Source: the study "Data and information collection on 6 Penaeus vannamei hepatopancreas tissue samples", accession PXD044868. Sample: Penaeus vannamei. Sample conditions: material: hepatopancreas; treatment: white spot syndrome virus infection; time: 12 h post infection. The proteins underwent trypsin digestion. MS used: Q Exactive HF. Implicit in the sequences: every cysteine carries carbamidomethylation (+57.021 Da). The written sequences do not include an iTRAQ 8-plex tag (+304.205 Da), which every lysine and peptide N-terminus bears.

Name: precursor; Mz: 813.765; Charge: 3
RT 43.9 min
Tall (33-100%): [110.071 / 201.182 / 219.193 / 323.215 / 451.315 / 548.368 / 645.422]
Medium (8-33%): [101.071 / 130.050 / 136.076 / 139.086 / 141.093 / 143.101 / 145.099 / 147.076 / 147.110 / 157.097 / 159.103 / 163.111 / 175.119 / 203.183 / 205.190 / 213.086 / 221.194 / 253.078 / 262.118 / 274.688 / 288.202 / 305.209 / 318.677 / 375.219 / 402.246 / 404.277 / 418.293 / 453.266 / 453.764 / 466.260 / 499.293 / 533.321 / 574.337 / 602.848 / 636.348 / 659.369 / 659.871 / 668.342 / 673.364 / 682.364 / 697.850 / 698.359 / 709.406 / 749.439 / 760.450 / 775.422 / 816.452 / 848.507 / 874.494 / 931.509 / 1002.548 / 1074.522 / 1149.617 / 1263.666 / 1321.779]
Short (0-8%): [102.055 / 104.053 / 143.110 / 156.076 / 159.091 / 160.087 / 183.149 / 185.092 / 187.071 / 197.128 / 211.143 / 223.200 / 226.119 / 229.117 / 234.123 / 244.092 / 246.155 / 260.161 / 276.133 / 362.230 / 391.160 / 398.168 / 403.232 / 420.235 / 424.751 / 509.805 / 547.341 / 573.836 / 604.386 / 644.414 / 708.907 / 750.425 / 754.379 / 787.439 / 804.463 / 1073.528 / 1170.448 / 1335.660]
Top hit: LDNQVGAFNMEGVDPPK (99%)
Mods: only the fixed ones
Molecular formula: C93[13C]14H171N27[15N]2O33S
Explained intensity: 33%
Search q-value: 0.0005
Protein: Proteasome subunit beta (C7M84_017290, A0A3R7SKK1)
Protein positions: 167-183
Protein's organism: Penaeus vannamei
Precursor neutral mass: 2438.273 Da
Order not shown by the fragments: N3-Q4, M10-V13
Ions assigned: y3 at 645.42; y1 at 451.32; y3^2+ at 323.22; y2 at 548.37; b7 at 1002.55; tag ion at 305.21; b1 at 418.29; b5 at 874.49; b4 at 775.42; b2 at 533.32; b6 at 931.51; y2^2+ at 274.69; Imm-Q at 101.07; b8 at 1149.62; b9 at 1263.67; y4 at 760.45; int GAF at 276.13; Imm-M at 104.05; Imm-E at 102.06